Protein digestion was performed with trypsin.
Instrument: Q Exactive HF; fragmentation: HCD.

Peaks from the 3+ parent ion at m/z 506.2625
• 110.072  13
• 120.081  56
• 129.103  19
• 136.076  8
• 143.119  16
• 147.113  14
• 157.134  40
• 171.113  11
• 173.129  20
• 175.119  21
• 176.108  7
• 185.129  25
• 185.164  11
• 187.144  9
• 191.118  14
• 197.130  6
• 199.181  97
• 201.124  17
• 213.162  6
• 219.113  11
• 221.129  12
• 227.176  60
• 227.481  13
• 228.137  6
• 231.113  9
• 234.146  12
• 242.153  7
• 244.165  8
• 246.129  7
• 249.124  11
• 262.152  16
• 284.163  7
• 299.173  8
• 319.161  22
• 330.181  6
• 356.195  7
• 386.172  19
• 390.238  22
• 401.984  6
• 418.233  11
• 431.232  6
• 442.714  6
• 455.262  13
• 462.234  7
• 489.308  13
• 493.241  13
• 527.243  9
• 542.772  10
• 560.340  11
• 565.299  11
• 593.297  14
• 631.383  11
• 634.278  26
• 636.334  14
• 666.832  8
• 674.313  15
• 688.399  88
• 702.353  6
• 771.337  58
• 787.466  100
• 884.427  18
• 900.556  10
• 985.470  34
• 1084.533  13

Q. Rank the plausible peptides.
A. LAFTVTIHD[Carbamidomethyl]AESR (highly likely)

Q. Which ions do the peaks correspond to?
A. y6 = 771.337 | Imm-F = 120.081 | a2 = 157.134 | y8 = 985.470 | y5 = 634.278 | b2 = 185.129 | y1 = 175.119 | y6 2+ = 386.172 | y7 = 884.427 | y2 = 262.152 | y10 2+ = 593.297 | Imm-H = 110.072 | y8 2+ = 493.241 | y9 = 1084.533 | y9 2+ = 542.772 | y11 2+ = 666.832 | y4 = 462.234 | y7 2+ = 442.714 | y12 2+ = 702.353

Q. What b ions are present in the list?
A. b2.

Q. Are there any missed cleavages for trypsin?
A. None present.

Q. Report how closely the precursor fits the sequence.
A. By calculation the m/z is 506.2633, which means an error of -1.6 ppm.